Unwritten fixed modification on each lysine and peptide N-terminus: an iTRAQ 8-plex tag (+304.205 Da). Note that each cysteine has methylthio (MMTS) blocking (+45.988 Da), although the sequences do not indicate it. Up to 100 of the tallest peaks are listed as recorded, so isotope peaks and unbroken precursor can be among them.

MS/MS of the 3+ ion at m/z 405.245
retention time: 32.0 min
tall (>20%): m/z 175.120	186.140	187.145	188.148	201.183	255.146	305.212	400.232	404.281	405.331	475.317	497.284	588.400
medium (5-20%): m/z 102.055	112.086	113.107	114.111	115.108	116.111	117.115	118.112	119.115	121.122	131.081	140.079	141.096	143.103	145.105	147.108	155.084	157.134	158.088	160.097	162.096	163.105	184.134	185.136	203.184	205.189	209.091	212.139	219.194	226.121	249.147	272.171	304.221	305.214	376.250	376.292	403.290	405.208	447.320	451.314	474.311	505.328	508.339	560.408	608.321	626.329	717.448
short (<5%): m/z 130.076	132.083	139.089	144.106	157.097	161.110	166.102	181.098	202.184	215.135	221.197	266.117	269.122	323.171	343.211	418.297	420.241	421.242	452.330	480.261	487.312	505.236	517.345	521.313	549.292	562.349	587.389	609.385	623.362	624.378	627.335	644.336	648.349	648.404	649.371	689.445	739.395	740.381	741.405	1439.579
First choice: VAIEPGAPR
Assignment confidence: confident, 98%
Other possibilities: none
Modifications: only the fixed ones | Elemental formula: C47[13C]7H92N15[15N]O15 | Intensity explained: 48% | Cleavages seen: 7 of 8 | Source protein: Sorbitol dehydrogenase (SORD, Q00796) | Neutral mass: 1212.713 Da | Residues whose order the peaks leave open: V1-A2
Interpreted peaks: 102.055 = immonium E | 112.086 = immonium R-NH3 | 113.107 = reporter ion | 114.111 = reporter ion | 115.108 = reporter ion | 116.111 = reporter ion | 117.115 = reporter ion | 118.112 = reporter ion | 119.115 = reporter ion | 121.122 = reporter ion | 155.084 = int(PG) | 175.120 = y1 | 226.121 = int(PGA) | 249.147 = y5++ | 255.146 = y2-NH3 | 272.171 = y2 | 305.214 = intact tag | 323.171 = int(PGAP) | 343.211 = y3 | 376.292 = a1 | 400.232 = y4 | 447.320 = a2 | 475.317 = b2 | 480.261 = y5-NH3 | 497.284 = y5 | 560.408 = a3 | 588.400 = b3 | 608.321 = y6-H2O | 626.329 = y6 | 627.335 = y6 M+1 | 717.448 = b4

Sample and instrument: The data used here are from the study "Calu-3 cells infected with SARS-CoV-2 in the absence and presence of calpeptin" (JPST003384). The sample was obtained from Homo sapiens. The sample: strain: Calu-3; material: cells. Digestion of the proteins employed trypsin. Source instrument: TripleTOF 5600.